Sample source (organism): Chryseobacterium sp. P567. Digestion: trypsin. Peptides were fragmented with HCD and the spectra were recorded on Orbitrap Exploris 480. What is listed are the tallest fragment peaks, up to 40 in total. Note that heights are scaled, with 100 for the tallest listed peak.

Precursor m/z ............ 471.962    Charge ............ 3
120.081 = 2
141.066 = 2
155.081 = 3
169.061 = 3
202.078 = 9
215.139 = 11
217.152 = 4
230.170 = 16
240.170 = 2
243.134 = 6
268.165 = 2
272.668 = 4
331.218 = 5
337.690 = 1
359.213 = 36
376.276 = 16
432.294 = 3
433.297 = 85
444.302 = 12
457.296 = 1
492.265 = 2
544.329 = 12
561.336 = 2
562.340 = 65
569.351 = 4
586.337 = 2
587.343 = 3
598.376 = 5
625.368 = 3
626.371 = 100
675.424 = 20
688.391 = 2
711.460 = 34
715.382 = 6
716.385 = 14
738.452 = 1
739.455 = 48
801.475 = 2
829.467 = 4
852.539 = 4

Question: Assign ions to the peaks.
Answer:
376.276 → y1 +K(tmt)
433.297 → y2 +G
217.152 → y2^2
562.340 → y3 +E
675.424 → y4 +L
359.213 → b1 +(tmt)-E
569.351 → b3 +IP
626.371 → b4 +G
739.455 → b5 +I
852.539 → b6 +L
544.329 → y3-18
272.668 → y3-18^2
331.218 → a1
444.302 → a2
598.376 → a4
711.460 → a5
155.081 → int PG
215.139 → int LE-28
243.134 → int LE
268.165 → int IPG
230.170 → tag ion

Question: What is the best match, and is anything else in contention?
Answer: (tmt)-EIPGILEGK(tmt), probability 0.99

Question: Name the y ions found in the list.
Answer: y1, y2, y3 and y4.

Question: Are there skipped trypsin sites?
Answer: There are none.

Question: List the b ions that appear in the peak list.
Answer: b1, b3, b4, b5 and b6.

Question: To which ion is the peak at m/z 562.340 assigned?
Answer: The peak at m/z 562.340 comes from y3, that is, the last 3 residues (EGK), charge 1+.